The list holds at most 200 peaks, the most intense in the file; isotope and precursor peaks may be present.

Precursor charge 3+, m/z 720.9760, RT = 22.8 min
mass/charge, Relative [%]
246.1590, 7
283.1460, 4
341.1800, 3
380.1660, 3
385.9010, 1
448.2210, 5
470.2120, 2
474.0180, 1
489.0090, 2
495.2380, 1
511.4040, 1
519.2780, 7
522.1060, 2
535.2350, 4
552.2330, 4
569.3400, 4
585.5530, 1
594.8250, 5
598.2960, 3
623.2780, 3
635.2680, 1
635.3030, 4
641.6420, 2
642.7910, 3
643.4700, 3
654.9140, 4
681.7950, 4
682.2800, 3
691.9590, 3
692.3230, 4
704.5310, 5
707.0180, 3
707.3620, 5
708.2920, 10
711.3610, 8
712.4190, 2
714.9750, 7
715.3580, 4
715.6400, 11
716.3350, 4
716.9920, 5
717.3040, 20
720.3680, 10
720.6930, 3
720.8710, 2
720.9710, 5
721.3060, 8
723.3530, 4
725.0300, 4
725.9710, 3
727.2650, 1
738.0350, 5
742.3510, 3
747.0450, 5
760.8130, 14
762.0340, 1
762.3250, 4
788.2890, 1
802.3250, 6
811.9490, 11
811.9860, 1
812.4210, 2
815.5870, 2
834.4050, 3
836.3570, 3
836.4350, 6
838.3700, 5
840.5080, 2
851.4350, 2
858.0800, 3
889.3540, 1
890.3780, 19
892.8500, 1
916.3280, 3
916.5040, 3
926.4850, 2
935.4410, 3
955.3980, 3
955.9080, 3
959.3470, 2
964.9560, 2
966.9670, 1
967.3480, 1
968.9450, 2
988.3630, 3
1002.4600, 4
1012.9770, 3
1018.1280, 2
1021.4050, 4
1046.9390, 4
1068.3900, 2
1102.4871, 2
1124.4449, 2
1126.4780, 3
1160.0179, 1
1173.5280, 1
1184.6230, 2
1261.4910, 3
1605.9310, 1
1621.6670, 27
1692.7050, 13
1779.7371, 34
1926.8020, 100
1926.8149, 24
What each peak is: 246.1590 (y2+), 623.2780 (b6-H2O+), 708.2920 (y14-H2O++), 714.9750 (precursor-H2O+++), 717.3040 (y14++), 720.9710 (precursor+++), 721.3060 (precursor+++ iso1), 760.8130 (y15++), 802.3250 (y16-H2O++), 890.3780 (y18++), 955.3980 (y19-NH3++), 955.9080 (y19-NH3++ iso1), 1124.4449 (y11+), 1621.6670 (y16+), 1692.7050 (y17+), 1779.7371 (y18+), 1926.8020 (y19+)
First choice: AYFSATSAHTC[+57.0215]TGDGN[+0.9840]AMAAR, 80% / none of these, 20%

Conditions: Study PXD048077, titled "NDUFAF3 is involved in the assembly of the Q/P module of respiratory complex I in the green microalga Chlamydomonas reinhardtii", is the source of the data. The sample under study is from Chlamydomonas reinhardtii. Digestion was done with trypsin. The instrument used was Q Exactive.